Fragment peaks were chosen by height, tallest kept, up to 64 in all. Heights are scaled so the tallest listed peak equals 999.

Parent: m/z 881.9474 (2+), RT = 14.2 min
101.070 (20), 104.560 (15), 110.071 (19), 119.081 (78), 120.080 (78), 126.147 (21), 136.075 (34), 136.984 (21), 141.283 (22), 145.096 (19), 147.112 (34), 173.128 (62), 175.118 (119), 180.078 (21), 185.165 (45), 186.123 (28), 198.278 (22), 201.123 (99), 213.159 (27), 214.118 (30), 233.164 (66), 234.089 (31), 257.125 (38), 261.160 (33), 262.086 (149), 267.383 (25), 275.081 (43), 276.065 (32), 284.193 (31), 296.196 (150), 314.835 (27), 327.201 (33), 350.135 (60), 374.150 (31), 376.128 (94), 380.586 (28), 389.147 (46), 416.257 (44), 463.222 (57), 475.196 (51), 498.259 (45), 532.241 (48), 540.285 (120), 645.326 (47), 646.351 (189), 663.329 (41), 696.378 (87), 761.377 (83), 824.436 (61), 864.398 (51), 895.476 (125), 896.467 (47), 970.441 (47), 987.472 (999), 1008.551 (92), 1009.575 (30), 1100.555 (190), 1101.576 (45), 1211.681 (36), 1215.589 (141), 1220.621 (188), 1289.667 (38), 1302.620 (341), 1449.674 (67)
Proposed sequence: LSLFSDLPEDTELQR (firm, 99%)
Elemental formula: C77H123N19O28
Theoretical neutral mass: 1761.8785 Da
Precursor mass error: +1.0 ppm
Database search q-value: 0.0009
Precursor neutral mass: 1761.880 Da
Fragment assignments:
987.47: y8
1302.62: y11
1100.56: y9
646.35: y5
296.20: b3-18
1215.59: y10
175.12: y1
201.12: b2
761.38: y6
120.08: F immonium
1449.67: y12
233.16: int. LF-28
173.13: a2
350.14: int. FSD
645.33: b6-18
970.44: y8-17
416.26: y3
663.33: b6
261.16: int. LF
101.07: Q immonium

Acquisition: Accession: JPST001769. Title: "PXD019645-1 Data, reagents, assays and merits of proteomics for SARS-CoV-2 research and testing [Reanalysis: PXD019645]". Proteins were proteolysed with trypsin. The spectra were recorded on Orbitrap Fusion Lumos.